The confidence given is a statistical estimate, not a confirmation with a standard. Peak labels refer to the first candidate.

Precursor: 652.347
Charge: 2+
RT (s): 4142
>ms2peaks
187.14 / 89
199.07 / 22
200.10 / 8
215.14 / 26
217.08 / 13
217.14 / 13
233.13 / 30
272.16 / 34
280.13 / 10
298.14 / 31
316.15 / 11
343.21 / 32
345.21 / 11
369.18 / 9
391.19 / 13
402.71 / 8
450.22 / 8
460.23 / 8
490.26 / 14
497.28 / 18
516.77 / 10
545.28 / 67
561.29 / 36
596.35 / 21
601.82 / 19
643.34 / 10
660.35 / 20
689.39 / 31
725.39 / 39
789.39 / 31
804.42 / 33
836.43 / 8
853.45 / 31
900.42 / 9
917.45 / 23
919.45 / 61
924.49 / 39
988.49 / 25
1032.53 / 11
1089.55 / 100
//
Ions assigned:
187.14 → a2
199.07 → int(SE-H2O)
215.14 → b2
217.08 → int(SE)
272.16 → b3
298.14 → int(VSE-H2O)
316.15 → int(VSE)
391.19 → y3
402.71 → y7(2+)
460.23 → y8(2+)
490.26 → y4
516.77 → y9(2+)
545.28 → y10(2+)
561.29 → y5
601.82 → y11(2+)
643.34 → prec-H2O(2+)
689.39 → y6
804.42 → y7
919.45 → y8
1032.53 → y9
1089.55 → y10
Leading candidate: TLGLDDKAVSER
Reliability: near certain
Mods: none; Cleavages seen: 9 of 11; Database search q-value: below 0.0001; Measured neutral mass: 1302.679 Da

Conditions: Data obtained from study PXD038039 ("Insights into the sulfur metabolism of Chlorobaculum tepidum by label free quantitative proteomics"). In terms of species, the sample is from Chlorobaculum tepidum TLS. Conditions of this sample: material: whole cell lysate; time: 40 hours post incubation. The peptides result from digestion with trypsin. Tandem mass spectra were obtained by HCD.